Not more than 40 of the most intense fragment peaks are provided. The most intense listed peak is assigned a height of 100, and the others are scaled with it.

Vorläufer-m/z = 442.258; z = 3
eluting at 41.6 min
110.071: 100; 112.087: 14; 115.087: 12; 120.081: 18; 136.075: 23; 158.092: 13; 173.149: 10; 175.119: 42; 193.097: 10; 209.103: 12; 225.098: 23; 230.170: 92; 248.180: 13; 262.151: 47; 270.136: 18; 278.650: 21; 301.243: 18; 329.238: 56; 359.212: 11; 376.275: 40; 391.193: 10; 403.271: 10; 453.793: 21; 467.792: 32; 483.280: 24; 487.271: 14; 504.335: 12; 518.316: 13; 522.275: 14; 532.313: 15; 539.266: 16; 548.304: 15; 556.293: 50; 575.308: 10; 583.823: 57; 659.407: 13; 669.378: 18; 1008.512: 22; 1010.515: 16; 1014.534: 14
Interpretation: [TMT6plex]-FK[TMT6plex]AEESR
Confidence in the match: high
Also possible: n/a
PTMs: a TMT 6/10/11-plex tag on the N-terminus and a TMT 6/10/11-plex tag on K2; Share of listed intensity explained: 30%; Backbone bonds with an ion: 4 of 6; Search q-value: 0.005; Measured neutral mass: 1323.752 Da
Peak identities: 112.087 -> imm(R-NH3), 120.081 -> imm(F), 158.092 -> y1-NH3, 175.119 -> y1, 230.170 -> cleaved tag, 262.151 -> y2, 391.193 -> y3, 403.271 -> b3²⁺, 467.792 -> b4²⁺, 532.313 -> b5²⁺

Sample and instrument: The sample comes from Drosophila melanogaster. The sample: material: embryos; time: 18-24 h after egg laying; extract: anti-HA immunoprecipitation; mixed conditions: BRWD3-HA IP and Oregon-R control IP, 3 replicates each. The digestion used trypsin. Spectra from Orbitrap Fusion, fragmentation method HCD.